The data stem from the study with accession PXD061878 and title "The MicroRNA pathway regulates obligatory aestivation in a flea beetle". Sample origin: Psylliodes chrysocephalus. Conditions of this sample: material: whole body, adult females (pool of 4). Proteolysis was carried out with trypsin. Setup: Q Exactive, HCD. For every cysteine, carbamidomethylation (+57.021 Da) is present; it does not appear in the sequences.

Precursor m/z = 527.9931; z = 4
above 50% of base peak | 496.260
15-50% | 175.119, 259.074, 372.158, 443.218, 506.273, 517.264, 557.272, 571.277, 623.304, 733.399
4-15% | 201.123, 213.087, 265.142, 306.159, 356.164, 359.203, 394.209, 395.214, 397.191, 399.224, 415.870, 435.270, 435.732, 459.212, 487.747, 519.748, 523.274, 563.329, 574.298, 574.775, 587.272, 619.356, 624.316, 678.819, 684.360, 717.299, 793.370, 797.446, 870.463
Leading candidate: EGKPYCEPDYHNLFSPR, confident, 99%
Mods: only the fixed ones | Molecular formula: C94H133N25O29S | Monoisotopic mass: 2107.9422 Da | Precursor error: +0.5 ppm | Matched intensity: 43% | Bond coverage: 9 of 16 | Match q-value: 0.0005 | Protein: LIM zinc-binding domain-containing protein (PSYICH_LOCUS10856, A0A9P0GD05) | Precursor neutral mass: 2107.943 Da | Residues whose order the peaks leave open: E1-E7, S15-P16
Matched peaks: 175.119 is y1; 213.087 is int PD; 359.203 is y3; 394.209 is b4-H2O; 415.870 is y10^3+; 435.732 is y7^2+; 506.273 is y4; 517.264 is y8^2+; 557.272 is b5-H2O; 574.775 is y9^2+; 619.356 is y5; 623.304 is y10^2+; 678.819 is y11-H2O^2+; 717.299 is b6-H2O; 733.399 is y6; 870.463 is y7